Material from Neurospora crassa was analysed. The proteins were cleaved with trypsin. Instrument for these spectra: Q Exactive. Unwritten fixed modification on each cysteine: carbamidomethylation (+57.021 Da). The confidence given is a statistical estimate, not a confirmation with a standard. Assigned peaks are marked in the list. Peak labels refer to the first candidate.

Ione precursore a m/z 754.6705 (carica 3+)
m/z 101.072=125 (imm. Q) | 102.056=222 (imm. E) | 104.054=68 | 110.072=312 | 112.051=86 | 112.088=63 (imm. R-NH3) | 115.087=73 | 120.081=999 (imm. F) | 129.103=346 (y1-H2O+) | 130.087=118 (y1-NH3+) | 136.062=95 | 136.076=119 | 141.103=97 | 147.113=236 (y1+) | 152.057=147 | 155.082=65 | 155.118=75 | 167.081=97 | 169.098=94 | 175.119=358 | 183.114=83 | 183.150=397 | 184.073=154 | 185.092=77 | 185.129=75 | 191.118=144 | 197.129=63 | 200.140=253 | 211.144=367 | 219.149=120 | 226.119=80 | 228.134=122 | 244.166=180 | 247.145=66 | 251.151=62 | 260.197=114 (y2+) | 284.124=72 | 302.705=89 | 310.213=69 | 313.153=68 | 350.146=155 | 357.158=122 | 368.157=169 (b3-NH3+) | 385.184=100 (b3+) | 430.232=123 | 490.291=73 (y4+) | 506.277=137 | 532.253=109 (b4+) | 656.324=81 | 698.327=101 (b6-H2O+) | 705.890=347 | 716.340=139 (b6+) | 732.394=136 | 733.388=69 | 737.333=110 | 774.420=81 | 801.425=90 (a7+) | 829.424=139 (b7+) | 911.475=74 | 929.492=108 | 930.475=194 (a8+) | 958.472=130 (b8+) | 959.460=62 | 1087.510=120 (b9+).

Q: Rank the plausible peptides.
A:
1. [Acetyl]-ADRFPSLEEFDS[Phospho]GAQTEIK (very strong, 98%)

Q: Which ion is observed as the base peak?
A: m/z 120.081 is imm. F: the immonium ion of phenylalanine.

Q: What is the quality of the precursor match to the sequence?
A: Error in ppm: +0.3 (calculated m/z 754.6703).